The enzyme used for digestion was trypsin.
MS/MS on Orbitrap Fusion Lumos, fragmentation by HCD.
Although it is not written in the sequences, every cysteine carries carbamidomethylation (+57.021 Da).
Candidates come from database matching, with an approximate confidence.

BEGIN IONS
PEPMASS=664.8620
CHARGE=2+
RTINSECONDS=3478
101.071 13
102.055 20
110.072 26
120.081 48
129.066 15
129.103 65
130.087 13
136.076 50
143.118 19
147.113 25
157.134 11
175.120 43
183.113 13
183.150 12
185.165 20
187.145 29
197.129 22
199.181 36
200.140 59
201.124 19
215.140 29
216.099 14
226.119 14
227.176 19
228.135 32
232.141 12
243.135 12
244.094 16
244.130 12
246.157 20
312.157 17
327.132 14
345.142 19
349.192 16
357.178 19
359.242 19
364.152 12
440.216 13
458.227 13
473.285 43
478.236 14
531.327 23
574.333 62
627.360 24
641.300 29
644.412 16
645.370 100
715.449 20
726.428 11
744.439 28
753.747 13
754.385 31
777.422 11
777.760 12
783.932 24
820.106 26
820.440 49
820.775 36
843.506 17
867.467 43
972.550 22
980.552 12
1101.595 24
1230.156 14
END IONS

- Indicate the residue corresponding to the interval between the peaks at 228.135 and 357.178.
  The spacing of 129.043 matches glutamate (E), whose residue mass is 129.043.

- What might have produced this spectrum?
  NLEEQAISLVGR
Conf.: almost certain, 99%

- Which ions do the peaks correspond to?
  * 175.120 = y1
* 232.141 = y2
* 531.327 = y5
* 644.412 = y6
* 715.449 = y7
* 843.506 = y8
* 972.550 = y9
* 1101.595 = y10
* 228.135 = b2
* 357.178 = b3
* 200.140 = a2
* 101.071 = imm Q
* 102.055 = imm E

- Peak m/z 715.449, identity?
  Ion y7 is the peak at m/z 715.449: the last 7 residues (AISLVGR), charge 1+.

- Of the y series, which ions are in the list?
  y1, y2, y5, y6, y7, y8, y9 and y10.